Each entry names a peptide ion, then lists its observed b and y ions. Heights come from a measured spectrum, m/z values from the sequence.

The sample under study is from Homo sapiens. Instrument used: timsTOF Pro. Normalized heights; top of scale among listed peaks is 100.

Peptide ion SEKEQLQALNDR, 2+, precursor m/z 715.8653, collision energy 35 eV
345.177  26 <b3>;
404.189  21 <y3>;
474.219  64 <b4>;
517.273  38 <y4>;
588.310  26 <y5>;
602.278  24 <b5>;
715.362  25 <b6>;
716.369  100 <y6>;
829.453  22 <y7>;
843.421  40 <b7>;
914.458  10 <b8>;
957.511  29 <y8>;
1086.554  27 <y9>;
1214.649  17 <y10>;
1256.612  14 <b11>

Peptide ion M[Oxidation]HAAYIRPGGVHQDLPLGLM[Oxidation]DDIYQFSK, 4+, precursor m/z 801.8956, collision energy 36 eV
234.145  48 <y2>;
285.102  100 <b2>;
356.139  33 <b3>;
381.213  59 <y3>;
427.176  86 <b4>;
430.216  63 <b7(2+)>;
509.272  41 <y4>;
581.758  69 <y9(2+)>;
590.239  19 <b5>;
638.300  35 <y10(2+)>;
653.827  57 <b12(2+)>;
666.811  32 <y11(2+)>;
672.335  66 <y5>;
717.857  43 <b13(2+)>;
771.879  66 <y13(2+)>;
775.370  77 <b14(2+)>;
785.419  83 <y6>;
831.912  73 <b15(2+)>;
859.424  35 <b7>;
900.446  62 <y7>;
936.981  48 <b17(2+)>;
956.477  43 <b8>;
965.491  49 <b18(2+)>;
1013.499  9 <b9>;
1015.473  34 <y8>;
1022.033  35 <b19(2+)>;
1068.027  9 <y18(2+)>;
1095.551  41 <b20(2+)>;
1162.509  59 <y9>;
1210.578  44 <b22(2+)>;
1275.593  30 <y10>;
1332.614  54 <y11>;
1445.698  35 <y12>;
1542.751  30 <y13>

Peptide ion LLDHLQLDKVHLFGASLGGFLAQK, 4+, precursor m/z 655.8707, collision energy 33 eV
227.175  72 <b2>;
275.171  63 <y2>;
303.684  55 <y5(2+)>;
342.202  44 <b3>;
346.208  37 <y3>;
417.248  78 <y8(2+)>;
459.293  52 <y4>;
479.261  10 <b4>;
592.345  58 <b5>;
606.361  21 <y5>;
656.872  80 <b11(2+)>;
663.382  87 <y6>;
713.414  56 <b12(2+)>;
720.404  100 <y7>;
786.948  72 <b13(2+)>;
815.459  42 <b14(2+)>;
833.488  48 <y8>;
836.980  52 <y16(2+)>;
850.978  43 <b15(2+)>;
894.494  95 <y17(2+)>;
920.520  63 <y9>;
948.515  42 <b8>;
991.557  49 <y10>;
1008.057  93 <b19(2+)>;
1048.579  65 <y11>;
1076.610  28 <b9>;
1175.678  32 <b10>;
1195.647  22 <y12>;
1197.650  40 <y22(2+)>